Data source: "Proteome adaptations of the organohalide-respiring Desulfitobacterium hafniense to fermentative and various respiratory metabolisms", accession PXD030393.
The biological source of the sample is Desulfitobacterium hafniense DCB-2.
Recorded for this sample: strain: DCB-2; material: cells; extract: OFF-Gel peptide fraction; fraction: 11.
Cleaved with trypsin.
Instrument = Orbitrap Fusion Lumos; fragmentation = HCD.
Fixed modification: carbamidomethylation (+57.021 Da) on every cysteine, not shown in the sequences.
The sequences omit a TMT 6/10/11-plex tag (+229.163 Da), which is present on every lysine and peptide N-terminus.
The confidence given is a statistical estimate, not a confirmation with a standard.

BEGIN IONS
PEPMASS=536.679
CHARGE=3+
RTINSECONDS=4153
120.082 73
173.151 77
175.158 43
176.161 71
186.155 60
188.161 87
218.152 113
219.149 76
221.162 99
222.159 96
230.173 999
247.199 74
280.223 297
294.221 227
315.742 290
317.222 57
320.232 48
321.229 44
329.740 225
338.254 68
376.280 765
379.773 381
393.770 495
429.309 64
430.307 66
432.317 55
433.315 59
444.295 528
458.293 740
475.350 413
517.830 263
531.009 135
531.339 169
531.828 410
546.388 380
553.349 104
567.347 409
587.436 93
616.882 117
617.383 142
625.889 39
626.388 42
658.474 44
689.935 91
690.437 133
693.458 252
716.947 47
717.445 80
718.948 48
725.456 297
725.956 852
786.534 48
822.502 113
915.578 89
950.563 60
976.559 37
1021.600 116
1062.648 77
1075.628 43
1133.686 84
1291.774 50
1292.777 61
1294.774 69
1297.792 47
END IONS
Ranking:
1. KAQEFAVK (confidence 0.99)
Mods: only the fixed ones
Elemental formula: C66[13C]12H129N14[15N]3O18
Intensity explained: 57%
Precursor neutral mass: 1607.015 Da
Stretches of unproven order: none
Fragment annotation:
120.082: immonium F
230.173: whole tag
294.221: b1++
321.229: b2-NH3++
329.740: b2++
376.280: y1
393.770: b3++
458.293: b4++
475.350: y2
531.009: prec-NH3+++
531.339: prec-NH3+++ M+1
531.828: b5++
546.388: y3
567.347: b6++
587.436: b1
616.882: b7++
617.383: b7++ M+1
658.474: b2
693.458: y4
786.534: b3
822.502: y5
915.578: b4
950.563: y6
1021.600: y7
1062.648: b5
1133.686: b6